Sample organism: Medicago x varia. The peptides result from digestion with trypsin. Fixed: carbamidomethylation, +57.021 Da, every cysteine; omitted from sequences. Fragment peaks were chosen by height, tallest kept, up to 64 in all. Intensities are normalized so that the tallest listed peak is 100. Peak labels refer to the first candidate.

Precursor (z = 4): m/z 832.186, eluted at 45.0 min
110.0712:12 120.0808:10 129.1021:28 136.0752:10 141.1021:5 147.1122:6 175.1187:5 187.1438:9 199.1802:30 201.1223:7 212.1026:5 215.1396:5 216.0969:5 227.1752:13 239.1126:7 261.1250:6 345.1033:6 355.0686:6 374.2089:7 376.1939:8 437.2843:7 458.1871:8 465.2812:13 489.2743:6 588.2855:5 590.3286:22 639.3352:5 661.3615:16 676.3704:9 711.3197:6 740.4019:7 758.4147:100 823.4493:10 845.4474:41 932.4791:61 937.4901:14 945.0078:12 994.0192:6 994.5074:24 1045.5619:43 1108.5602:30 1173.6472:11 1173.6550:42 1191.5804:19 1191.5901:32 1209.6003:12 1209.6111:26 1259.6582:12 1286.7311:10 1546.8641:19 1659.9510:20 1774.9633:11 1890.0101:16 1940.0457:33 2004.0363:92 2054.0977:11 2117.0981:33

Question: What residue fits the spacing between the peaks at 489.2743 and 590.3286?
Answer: The spacing of 101.0543 matches threonine (T), whose residue mass is 101.0477.

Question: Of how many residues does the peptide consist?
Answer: Number of residues: 30.

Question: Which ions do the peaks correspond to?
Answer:
  175.1187 y1 +R
  376.1939 y3 +NS
  489.2743 y4 +L
  590.3286 y5 +T
  661.3615 y6 +A
  758.4147 y7 +P
  845.4474 y8 +S
  932.4791 y9 +S
  1045.5619 y10 +L
  1173.6550 y11 +K
  1286.7311 y12 +I
  1546.8641 y14 +M(ox)L
  1659.9510 y15 +I
  1774.9633 y16 +D
  945.0078 y17++ +N
  2004.0363 y18 +D
  2117.0981 y19 +L
  227.1752 b2 +II
  465.2812 b4 +TH
  676.3704 b6 +PN
  823.4493 b7 +F
  937.4901 b8 +N
  994.5074 b9 +G
  1108.5602 b10 +N
  1209.6003 b11 +T
  740.4019 y7-H2O
  1940.0457 y18-CH4SO
  994.0192 y18-NH3++
  1191.5901 b11-H2O
  199.1802 a2
  437.2843 a4
  187.1438 int IT-CO
  201.1223 int LS
  212.1026 int PN
  215.1396 int IT
  216.0969 int NT
  239.1126 int TH
  261.1250 int IM(ox)
  345.1033 int DND
  374.2089 int IM(ox)L
  458.1871 int LDND
  110.0712 immonium H
  120.0808 immonium F

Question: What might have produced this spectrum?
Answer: IITHPNFNGNTLDNDIM(ox)LIKLSSPATLNSR
Est. probability: 0.99